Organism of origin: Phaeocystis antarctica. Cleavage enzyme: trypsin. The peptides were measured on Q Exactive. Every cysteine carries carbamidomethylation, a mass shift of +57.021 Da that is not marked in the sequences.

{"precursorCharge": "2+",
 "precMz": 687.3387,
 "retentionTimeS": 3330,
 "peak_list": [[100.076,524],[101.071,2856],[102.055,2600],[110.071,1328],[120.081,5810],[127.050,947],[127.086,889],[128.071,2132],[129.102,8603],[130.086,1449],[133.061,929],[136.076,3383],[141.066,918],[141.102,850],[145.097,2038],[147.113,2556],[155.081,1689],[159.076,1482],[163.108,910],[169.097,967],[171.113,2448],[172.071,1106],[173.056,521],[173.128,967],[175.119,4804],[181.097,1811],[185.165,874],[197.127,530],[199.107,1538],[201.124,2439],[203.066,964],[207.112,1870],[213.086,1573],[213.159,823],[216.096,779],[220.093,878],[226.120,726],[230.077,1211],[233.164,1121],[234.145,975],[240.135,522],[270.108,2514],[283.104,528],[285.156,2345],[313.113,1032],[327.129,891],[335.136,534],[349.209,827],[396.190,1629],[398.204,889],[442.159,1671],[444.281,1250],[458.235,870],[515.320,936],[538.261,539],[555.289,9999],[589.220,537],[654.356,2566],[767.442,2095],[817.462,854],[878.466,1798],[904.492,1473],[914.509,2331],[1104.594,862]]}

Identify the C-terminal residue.
R, that is, arginine.

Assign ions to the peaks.
555.29 = y5, 120.08 = imm. F, 175.12 = y1, 102.06 = imm. E, 654.36 = y6, 914.51 = y8, 767.44 = y7, 442.16 = b5-H2O, 230.08 = b3, 313.11 = b4-H2O, 458.24 = y4, 216.10 = internal-GGT, 538.26 = y5-NH3, 589.22 = b6-H2O, 173.06 = b2

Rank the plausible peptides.
DGGTEFLVPPGER - very high